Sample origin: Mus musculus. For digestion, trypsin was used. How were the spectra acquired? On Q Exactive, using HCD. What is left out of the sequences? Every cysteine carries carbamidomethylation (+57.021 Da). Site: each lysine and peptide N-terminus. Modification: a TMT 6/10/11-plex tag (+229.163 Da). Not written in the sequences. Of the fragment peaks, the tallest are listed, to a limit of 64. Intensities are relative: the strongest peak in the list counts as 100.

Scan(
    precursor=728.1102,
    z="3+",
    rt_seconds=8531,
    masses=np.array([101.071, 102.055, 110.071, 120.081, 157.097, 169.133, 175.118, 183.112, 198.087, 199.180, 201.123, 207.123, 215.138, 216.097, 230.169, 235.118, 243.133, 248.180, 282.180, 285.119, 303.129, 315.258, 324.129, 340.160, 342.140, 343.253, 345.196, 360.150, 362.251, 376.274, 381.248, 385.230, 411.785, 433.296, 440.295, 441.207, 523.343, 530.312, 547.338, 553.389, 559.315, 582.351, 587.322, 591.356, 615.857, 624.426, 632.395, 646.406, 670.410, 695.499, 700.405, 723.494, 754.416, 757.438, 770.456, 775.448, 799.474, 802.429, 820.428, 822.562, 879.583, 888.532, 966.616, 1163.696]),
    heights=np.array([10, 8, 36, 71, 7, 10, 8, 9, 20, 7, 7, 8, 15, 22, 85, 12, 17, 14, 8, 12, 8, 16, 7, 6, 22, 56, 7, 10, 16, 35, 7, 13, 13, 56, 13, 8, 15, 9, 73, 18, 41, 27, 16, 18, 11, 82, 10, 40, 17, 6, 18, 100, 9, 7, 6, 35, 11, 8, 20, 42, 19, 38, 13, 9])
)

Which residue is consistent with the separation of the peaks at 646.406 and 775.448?
The peaks are 129.042 apart, matching glutamate (E) with residue mass 129.043.

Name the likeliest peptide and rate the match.
#1 LPLAVVGSNTIIEVNGK [almost certain, 99%]

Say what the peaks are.
376.27: y1
433.30: y2
547.34: y3
646.41: y4
775.45: y5
888.53: y6
343.25: b1
553.39: b3
624.43: b4
723.49: b5
822.56: b6
879.58: b7
966.62: b8
530.31: y3-NH3
757.44: y5-H2O
1163.70: b10-H2O
315.26: a1
695.50: a5
157.10: internal-VG
198.09: internal-NT-H2O
215.14: internal-TI
216.10: internal-NT
243.13: internal-IE
282.18: internal-PLA
285.12: internal-SNT-H2O
303.13: internal-SNT
360.15: internal-GSNT
381.25: internal-PLAV
102.06: immonium E
230.17: tag ion

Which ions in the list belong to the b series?
b1, b3, b4, b5, b6, b7 and b8.

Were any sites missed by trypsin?
No missed sites.